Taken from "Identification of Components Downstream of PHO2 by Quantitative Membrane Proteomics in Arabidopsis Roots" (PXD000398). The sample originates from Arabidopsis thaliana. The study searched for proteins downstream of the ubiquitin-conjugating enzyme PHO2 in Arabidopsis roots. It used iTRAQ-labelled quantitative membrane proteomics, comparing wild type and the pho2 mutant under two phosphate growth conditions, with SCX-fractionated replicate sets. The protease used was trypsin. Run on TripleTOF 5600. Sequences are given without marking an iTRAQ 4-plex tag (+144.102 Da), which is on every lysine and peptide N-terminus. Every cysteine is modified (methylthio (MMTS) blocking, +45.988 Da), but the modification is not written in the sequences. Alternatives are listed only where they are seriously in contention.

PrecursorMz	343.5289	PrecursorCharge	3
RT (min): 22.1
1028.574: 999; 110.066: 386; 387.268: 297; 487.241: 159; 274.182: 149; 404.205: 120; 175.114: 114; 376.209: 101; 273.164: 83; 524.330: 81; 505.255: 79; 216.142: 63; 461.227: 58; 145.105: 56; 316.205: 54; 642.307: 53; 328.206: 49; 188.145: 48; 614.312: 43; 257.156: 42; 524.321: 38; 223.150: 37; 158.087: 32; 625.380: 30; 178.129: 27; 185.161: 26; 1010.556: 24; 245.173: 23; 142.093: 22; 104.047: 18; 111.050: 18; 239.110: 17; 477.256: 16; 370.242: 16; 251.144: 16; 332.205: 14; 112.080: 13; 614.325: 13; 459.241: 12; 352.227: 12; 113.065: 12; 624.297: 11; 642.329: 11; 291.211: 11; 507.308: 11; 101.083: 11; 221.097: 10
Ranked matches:
- AGMTHIVR 0.99
Theoretical neutral mass: 1027.5719 Da
Bonds covered: 6 of 7
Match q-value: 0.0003
Precursor neutral mass: 1027.565 Da
Order not fixed by the main ion series: V7-R8
Annotated peaks: 216.142 -> b1 | 245.173 -> a2 | 257.156 -> y2-NH3 | 273.164 -> b2 | 274.182 -> y2 | 370.242 -> y3-NH3 | 376.209 -> a3 | 387.268 -> y3 | 404.205 -> b3 | 477.256 -> a4 | 487.241 -> b4-H2O | 505.255 -> b4 | 507.308 -> y4-NH3 | 524.330 -> y4 | 614.312 -> a5 | 624.297 -> b5-H2O | 625.380 -> y5 | 642.307 -> b5 | 1028.574 -> precursor